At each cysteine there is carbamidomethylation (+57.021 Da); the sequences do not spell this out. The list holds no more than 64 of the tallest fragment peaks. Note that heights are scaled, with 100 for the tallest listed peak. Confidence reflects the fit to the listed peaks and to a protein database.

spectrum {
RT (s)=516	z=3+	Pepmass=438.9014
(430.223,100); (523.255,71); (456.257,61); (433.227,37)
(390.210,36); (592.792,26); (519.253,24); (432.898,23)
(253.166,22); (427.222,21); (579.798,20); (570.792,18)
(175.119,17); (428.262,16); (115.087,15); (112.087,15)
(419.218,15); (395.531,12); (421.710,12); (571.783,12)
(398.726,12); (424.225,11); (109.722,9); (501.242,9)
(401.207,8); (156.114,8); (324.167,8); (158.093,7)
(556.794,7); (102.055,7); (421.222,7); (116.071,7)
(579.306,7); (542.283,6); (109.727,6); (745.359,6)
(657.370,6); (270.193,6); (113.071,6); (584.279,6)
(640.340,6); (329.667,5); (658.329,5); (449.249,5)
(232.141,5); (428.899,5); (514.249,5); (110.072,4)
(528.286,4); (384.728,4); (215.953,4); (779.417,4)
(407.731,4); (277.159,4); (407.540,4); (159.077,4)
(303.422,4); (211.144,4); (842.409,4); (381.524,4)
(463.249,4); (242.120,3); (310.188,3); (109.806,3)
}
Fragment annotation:
430.22  y(8)++
523.26  y(10)++
456.26  b(4)
433.23  p-NH3+++
390.21  y(4)
592.79  y(11)-NH3++
519.25  y(5)
432.90  p-H2O+++
253.17  b(2)-NH3
570.79  b(11)++
175.12  y(1)
428.26  a(4)
112.09  R-NH3 immonium
421.71  y(8)-NH3++
398.73  b(7)++
501.24  y(5)-H2O
401.21  y(11)+++
158.09  y(1)-NH3
102.06  E immonium
421.22  y(8)-H2O++
542.28  b(10)++
745.36  y(7)-NH3
270.19  b(2)
640.34  b(6)
329.67  y(6)-NH3++
658.33  y(6)-NH3
232.14  y(2)
514.25  y(10)-H2O++
779.42  b(7)-NH3
277.16  b(5)++
159.08  int. GT
842.41  y(8)-NH3
463.25  b(8)++
310.19  b(3)-NH3
Top hit: LRGEPSREGTGR
Match confidence: very strong
Chemical formula: C52H91N21O19
Explained intensity: 72%
Species: Candidatus Nitrospira
Precursor neutral mass: 1313.682 Da
Order not fixed by the main ion series: G3-E4, G9-T10

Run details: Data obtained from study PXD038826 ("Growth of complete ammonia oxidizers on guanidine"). Sample from Candidatus Nitrospira inopinata. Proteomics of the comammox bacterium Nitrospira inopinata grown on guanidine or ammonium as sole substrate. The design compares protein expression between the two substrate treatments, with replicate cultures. Proteolytic enzyme: trypsin. Tandem mass spectra were obtained on Q Exactive HF by means of HCD fragmentation.